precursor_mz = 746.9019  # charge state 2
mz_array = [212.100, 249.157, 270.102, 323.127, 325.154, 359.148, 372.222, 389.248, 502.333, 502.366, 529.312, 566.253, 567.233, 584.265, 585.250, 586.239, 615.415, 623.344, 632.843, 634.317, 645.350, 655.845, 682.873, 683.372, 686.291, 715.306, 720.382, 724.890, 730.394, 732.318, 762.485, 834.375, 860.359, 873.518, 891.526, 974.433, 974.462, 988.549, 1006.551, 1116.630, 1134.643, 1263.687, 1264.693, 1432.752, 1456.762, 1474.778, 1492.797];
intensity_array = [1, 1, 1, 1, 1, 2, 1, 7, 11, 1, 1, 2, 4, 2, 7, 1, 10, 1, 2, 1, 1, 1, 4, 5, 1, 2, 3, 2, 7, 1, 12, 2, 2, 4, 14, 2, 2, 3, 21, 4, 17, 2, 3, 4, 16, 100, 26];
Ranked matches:
- QTEKDEFLITLR (0.99)
Modifications: none | Molecular formula: C66H109N17O22 | Theoretical neutral mass: 1491.7933 Da | Mass error: -2.7 ppm | Intensity explained: 49% | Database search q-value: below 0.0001 | Source protein: Uncharacterized protein si:ch211-288g17.4 (si:ch211-288g17.4, A0A6P6LUS9) | Residues: 92-103 | Order not fixed by the main ion series: T10-R12
Fragment ions: 1492.80 p | 1006.55 y8 | 1134.64 y9 | 891.53 y7 | 762.49 y6 | 502.33 y4 | 615.42 y5 | 389.25 y3 | 585.25 b5-NH3 | 683.37 y11++ isotope | 1116.63 y9-H2O | 682.87 y11++ | 873.52 y7-H2O | 988.55 y8-H2O | 1264.69 y10 isotope | 1263.69 y10 | 974.43 b8-NH3 | 584.27 b5-H2O | 623.34 y10-H2O++ | 212.10 b2-H2O | 372.22 y3-NH3

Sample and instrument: Proteins were proteolysed with trypsin. The mass spectrometer used for acquisition was timsTOF Pro.